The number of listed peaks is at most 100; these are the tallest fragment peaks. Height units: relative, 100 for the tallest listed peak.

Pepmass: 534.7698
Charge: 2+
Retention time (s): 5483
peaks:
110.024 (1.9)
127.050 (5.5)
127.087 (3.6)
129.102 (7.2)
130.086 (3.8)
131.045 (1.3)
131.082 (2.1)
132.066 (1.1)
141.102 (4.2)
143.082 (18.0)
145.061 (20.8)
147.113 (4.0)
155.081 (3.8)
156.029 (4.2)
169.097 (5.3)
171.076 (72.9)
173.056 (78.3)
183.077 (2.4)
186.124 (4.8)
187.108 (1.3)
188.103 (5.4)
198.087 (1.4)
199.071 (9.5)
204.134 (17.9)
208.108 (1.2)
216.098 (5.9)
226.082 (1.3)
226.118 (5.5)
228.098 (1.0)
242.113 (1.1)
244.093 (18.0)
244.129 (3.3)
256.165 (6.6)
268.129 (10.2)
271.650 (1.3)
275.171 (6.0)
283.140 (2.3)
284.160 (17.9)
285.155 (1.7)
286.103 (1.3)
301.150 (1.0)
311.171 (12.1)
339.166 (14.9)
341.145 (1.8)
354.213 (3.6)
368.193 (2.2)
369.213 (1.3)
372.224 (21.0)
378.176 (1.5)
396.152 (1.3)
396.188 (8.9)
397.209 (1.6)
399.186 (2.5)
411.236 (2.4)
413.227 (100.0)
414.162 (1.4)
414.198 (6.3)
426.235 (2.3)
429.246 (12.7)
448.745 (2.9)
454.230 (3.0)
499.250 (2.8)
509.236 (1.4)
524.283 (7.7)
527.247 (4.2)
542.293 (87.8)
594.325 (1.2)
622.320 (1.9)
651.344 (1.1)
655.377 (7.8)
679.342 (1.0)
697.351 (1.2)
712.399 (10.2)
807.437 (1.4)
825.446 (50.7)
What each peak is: y1 +K = 147.113 | y2 +G = 204.134 | y3 +A = 275.171 | y4 +P = 372.224 | y5 +G = 429.246 | y6 +P(+15.99) = 542.293 | y6^2 = 271.650 | y7 +L = 655.377 | y8 +G = 712.399 | y9 +P(+15.99) = 825.446 | y9^2 = 413.227 | y10^2 +A = 448.745 | b2 +DG = 173.056 | b3 +A = 244.093 | b5 +P(+15.99)G = 414.162 | b6 +L = 527.247 | y1-18 = 129.102 | y1-17 = 130.086 | y2-18 = 186.124 | y2-17 = 187.108 | y4-18 = 354.213 | b3-18 = 226.082 | b5-18 = 396.152 | b6-18 = 509.236 | a2 = 145.061 | a3 = 216.098 | a6 = 499.250 | int GP-28 = 127.087 | int PA-28 = 141.102 | int P(+15.99)G-28 = 143.082 | int GP = 155.081 | int PA = 169.097 | int P(+15.99)G = 171.076 | int GPA = 226.118 | int GAP(+15.99) = 242.113 | int P(+15.99)GP = 268.129 | int GPAG = 283.140 | int P(+15.99)GL = 284.160 | int P(+15.99)GPA = 339.166 | int P(+15.99)GPAG = 396.188 | int P(+15.99)GLP(+15.99) = 397.209 | int P(+15.99)GLP(+15.99)G = 454.230
Rank 1: DGAP(+15.99)GLP(+15.99)GPAGK 75%
Measured neutral mass: 1067.525 Da

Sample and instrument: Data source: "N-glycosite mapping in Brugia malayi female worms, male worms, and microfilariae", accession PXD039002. The sample derives from Brugia malayi. Worm lysis in SDS/DTT, FASP trypsin digestion, optional Fbs1-GYR N-glycopeptide enrichment, PNGase F deglycosylation in 18O water; nanoLC C18 (Aurora 25 cm) 180 min gradient, Q Exactive, top-10 stepped-energy HCD, technical triplicates. Sample conditions: material: whole worms; time: adult male; treatment: PNGase F deglycosylation in 18O water; extract: total tryptic peptides (no enrichment). Enzyme: trypsin. Instrument of acquisition: Q Exactive.